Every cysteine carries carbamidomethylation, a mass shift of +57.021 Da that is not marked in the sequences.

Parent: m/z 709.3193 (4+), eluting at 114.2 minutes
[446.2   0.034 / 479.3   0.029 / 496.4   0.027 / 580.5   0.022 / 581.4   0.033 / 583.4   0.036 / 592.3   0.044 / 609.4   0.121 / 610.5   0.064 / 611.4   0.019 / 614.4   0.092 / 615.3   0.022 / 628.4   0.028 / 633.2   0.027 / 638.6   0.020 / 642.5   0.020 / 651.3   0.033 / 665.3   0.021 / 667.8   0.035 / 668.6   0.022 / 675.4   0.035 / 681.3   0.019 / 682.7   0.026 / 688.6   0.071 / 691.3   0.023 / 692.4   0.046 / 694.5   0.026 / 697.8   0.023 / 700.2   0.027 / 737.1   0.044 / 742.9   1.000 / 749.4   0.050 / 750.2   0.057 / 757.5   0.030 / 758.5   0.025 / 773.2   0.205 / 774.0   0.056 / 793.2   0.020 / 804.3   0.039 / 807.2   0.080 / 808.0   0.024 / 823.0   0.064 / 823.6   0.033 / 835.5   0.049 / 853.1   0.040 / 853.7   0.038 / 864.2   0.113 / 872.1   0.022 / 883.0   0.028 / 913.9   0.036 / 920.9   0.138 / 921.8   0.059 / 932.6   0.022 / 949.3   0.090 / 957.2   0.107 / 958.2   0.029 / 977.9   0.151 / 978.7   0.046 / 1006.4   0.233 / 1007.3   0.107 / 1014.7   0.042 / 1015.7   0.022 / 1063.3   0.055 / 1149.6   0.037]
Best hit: YNFAITPDWNDYDTFVDMKEHGR - 99%
Calculated mass: 2833.2442 Da
Matched intensity: 37%
Bond coverage: 7 of 22
Protein match: Probable quinol oxidase subunit 1 (qoxB, Q99V37)
Residues: 547-569
Neutral mass: 2833.248 Da
Residues whose order the peaks leave open: Y1-A4, T6-D8, N10-D11, D13-D17, M18-R23
Matched peaks:
- b4, 496.4
- b5, 609.4
- b5 13C, 610.5
- y11(2+), 667.8
- y18(3+), 742.9
- y12(2+), 749.4
- y6, 757.5
- y14(2+), 864.2
- y15(2+), 957.2

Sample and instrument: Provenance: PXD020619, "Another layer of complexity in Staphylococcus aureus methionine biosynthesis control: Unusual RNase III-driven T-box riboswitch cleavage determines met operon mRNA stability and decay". Sample origin: Staphylococcus aureus subsp. aureus str. Newman. The sample: strain: Newman; material: cells; medium: chemically defined medium without methionine; treatment: methionine addition after methionine deprivation; dose: 10 mM methionine; time: 240 min after methionine addition; method: Orbitrap Elite, label-free. Enzymatic digestion was performed using trypsin. Acquired with CID fragmentation. Low-resolution MS/MS; allow 0.5 m/z on fragment masses.